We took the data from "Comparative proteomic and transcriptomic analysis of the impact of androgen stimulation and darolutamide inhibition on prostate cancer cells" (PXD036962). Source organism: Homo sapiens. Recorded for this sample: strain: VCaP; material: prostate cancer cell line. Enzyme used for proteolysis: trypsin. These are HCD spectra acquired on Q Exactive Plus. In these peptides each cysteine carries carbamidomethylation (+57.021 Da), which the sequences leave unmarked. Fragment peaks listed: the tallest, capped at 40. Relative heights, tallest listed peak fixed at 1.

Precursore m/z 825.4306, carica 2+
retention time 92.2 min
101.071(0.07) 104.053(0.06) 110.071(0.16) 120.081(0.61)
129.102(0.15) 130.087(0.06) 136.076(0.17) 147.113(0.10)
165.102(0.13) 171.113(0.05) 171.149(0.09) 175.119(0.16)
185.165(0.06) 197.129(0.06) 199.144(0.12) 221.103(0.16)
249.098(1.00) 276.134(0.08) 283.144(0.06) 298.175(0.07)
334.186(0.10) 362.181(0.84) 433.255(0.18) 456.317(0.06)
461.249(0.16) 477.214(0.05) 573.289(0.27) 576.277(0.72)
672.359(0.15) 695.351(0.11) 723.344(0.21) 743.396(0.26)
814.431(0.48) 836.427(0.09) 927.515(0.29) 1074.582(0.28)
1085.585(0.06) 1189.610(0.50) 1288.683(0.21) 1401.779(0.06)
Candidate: [Gln->pyro-Glu]-QHLVDFLAAVGGHFR
Confidence: very strong, 99%
PTMs: cyclisation to pyroglutamate on the N-terminus; Share of listed intensity explained: 83%; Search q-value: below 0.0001; Protein's organism: Homo sapiens; Neutral mass: 1648.847 Da; Stretches of unproven order: Q1-H2, G11-F14
Assignments:
* 101.071 = immonium Q
* 110.071 = immonium H
* 120.081 = immonium F
* 171.113 = internal AV
* 175.119 = y1
* 221.103 = a2
* 249.098 = b2
* 334.186 = a3
* 362.181 = b3
* 433.255 = a4
* 461.249 = b4
* 573.289 = y5
* 576.277 = b5
* 672.359 = y6
* 695.351 = a6
* 723.344 = b6
* 743.396 = y7
* 814.431 = y8
* 836.427 = b7
* 927.515 = y9
* 1074.582 = y10
* 1189.610 = y11
* 1288.683 = y12